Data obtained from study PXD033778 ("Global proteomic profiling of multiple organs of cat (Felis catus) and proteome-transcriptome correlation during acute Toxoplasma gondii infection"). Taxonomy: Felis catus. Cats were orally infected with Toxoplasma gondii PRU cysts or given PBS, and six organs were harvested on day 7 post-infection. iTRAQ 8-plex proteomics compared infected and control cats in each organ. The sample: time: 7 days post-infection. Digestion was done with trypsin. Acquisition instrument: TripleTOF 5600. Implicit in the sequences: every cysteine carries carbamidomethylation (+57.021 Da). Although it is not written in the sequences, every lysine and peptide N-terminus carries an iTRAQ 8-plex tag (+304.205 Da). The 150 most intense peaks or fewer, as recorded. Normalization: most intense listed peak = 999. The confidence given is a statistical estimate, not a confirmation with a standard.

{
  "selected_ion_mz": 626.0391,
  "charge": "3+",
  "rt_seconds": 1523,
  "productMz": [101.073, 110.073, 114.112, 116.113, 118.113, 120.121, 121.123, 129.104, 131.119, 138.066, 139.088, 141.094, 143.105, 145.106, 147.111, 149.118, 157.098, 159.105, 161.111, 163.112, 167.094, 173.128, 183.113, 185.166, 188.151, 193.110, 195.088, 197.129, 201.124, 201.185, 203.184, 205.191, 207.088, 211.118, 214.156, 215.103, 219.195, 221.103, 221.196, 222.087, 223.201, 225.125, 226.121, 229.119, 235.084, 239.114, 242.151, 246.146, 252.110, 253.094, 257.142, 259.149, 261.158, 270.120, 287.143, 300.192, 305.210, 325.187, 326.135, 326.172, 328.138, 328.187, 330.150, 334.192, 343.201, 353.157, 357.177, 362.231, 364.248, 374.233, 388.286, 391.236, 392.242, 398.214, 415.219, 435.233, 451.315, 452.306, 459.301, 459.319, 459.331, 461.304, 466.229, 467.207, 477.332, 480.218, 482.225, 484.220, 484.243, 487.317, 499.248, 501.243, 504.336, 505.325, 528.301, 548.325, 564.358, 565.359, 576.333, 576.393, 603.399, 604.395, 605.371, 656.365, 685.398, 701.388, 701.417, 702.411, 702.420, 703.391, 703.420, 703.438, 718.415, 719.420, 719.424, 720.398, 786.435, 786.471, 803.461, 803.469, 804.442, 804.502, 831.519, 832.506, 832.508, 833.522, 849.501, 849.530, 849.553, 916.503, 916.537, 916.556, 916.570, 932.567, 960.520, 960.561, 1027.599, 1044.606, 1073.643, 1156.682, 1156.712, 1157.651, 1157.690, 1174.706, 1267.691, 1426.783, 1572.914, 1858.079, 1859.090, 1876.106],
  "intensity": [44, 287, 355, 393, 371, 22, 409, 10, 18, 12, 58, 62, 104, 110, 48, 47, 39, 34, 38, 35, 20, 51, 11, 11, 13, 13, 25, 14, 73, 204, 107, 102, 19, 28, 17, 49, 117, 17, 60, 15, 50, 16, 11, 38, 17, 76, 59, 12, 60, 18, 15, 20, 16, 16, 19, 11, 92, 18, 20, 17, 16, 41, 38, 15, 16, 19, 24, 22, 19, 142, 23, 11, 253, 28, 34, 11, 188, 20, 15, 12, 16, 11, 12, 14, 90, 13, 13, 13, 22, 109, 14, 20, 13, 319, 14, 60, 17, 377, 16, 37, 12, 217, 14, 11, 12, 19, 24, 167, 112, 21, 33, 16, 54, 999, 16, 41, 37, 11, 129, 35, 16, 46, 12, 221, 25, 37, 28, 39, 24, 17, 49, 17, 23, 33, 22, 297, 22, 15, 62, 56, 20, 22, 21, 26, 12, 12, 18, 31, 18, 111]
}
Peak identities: 451.315 is y1 +K, 565.359 is y2 +N, 702.420 is y3 +H, 803.469 is y4 +T, 916.556 is y5 +L, 1044.606 is y6 +Q, 392.242 is b1 +S, 505.325 is b2 +L, 604.395 is b3 +V, 719.420 is b4 +D, 832.508 is b5 +L, 960.561 is b6 +Q, 1073.643 is b7 +L, 1174.706 is b8 +T, 548.325 is y2-NH3, 685.398 is y3-NH3, 343.201 is y3-NH3 2+, 786.435 is y4-NH3, 1027.599 is y6-NH3, 487.317 is b2-H2O, 701.417 is b4-H2O, 1156.682 is b8-H2O, 1157.651 is b8-NH3, 364.248 is a1, 477.332 is a2, 576.393 is a3, 932.567 is a6, 1876.106 is p, 201.124 is int. DL-CO, 211.118 is int. TH-CO, 214.156 is int. LQ-CO, 215.103 is int. VD, 221.103 is int. TH-H2O, 229.119 is int. DL, 239.114 is int. TH, 242.151 is int. LQ, 252.110 is int. HN, 328.187 is int. LVD, 353.157 is int. THN, 357.177 is int. DLQ, 110.073 is imm H, 305.210 is whole tag, 114.112 is reporter ion, 116.113 is reporter ion, 118.113 is reporter ion, 120.121 is reporter ion, 703.420 is y3 13C, 1157.690 is b8-H2O 13C
Sequence: SLVDLQLTHNK
Assignment confidence: confident, 99%
Precursor mass error: -4.5 ppm
Matched intensity: 59%
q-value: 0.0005
Protein: Lumican (LUM, A0ABI7X631)
Organism: Felis catus
Observed mass: 1875.095 Da
Order not fixed by the main ion series: none